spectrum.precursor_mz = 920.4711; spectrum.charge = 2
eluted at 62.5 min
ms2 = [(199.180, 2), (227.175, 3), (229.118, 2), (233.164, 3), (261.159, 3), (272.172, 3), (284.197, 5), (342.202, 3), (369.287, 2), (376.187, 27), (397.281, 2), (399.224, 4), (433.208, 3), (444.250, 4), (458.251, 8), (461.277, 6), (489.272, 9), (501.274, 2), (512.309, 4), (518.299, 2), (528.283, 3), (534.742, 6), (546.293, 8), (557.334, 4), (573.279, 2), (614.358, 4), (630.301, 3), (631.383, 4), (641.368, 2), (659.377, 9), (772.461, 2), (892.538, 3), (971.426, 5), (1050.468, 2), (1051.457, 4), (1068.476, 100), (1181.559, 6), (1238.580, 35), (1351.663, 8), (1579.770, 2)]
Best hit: IFDLIGLPPED[+57.0215]DWPR
Match confidence: long shot, 25%
Alternative assignments: IFDLIGLPPEDD[+57.0215]WPR - long shot, 25%; IFDLIGLPPE[+57.0215]DDWPR - long shot, 20%; anything else - long shot, 30%
Same sequence; the site is what is uncertain.
Observed mass: 1838.928 Da
Peak annotations (best match): 1068.48: y8; 1238.58: y10; 376.19: b3; 489.27: b4; 659.38: b6; 1351.66: y11; 458.25: y3; 1181.56: y9; 461.28: a4; 534.74: y8++; 971.43: y7; 284.20: int. LIG; 1051.46: y8-NH3; 399.22: int. DLIG; 631.38: a6; 342.20: int. DLI; 233.16: a2; 261.16: b2; 227.18: int. LI; 272.17: y2; 641.37: b6-H2O; 397.28: int. LIGL; 1050.47: y8-H2O; 199.18: int. LI-CO; 772.46: b7; 573.28: y4; 1579.77: y13; 229.12: int. DL

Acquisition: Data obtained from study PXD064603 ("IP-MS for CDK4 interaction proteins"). Source organism: Homo sapiens. Sample conditions: strain: HEK-293T; material: cells; genotype: Flag-CDK4 overexpression; treatment: anti-Flag immunoprecipitation; time: 48 h after transfection; extract: Flag M2-agarose pull-down, SDS-PAGE. Cleavage enzyme: trypsin. The mass spectrometer used was Orbitrap Fusion Lumos, with HCD as the fragmentation method.